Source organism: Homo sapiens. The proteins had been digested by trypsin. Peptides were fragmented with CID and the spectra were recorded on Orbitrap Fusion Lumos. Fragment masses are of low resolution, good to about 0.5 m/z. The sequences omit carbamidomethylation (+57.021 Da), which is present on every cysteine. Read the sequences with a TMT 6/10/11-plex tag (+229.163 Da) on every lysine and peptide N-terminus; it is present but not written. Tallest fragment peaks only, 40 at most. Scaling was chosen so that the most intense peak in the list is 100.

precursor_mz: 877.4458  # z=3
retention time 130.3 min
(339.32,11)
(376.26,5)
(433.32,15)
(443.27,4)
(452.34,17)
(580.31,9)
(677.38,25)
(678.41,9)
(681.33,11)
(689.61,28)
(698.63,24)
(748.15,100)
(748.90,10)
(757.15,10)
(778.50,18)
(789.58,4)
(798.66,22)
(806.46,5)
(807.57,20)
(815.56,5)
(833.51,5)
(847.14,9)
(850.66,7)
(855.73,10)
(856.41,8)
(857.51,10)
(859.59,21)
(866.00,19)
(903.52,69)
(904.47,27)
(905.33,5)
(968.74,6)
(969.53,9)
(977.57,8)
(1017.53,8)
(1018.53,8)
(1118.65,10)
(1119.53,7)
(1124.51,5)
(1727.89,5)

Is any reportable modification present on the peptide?
Yes. To be listed: oxidation on M17.

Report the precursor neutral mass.
A neutral mass of 2629.316 Da follows from (m/z − 1.00728) × 3.

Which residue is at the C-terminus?
K, lysine.

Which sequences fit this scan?
LEWDGFFSTTVTNPEPM[Oxidation]GK [high]

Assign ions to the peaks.
376.26	y1
433.32	y2
580.31	y3
677.38	y4
339.32	y4(2+)
806.46	y5
903.52	y6
452.34	y6(2+)
1017.53	y7
1118.65	y8
1124.51	b7
757.15	b11(2+)
807.57	b12(2+)
1727.89	b13
443.27	y6-H2O(2+)
698.63	b10-H2O(2+)
748.15	b11-H2O(2+)
798.66	b12-H2O(2+)
855.73	b13-H2O(2+)
968.74	b15-H2O(2+)
678.41	y4 iso1
904.47	y6 iso1
1119.53	y8 iso1

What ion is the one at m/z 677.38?
Peak at m/z 677.38, assigned y4: the last 4 residues (PMGK), charge 1+.

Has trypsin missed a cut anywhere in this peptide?
Zero missed sites.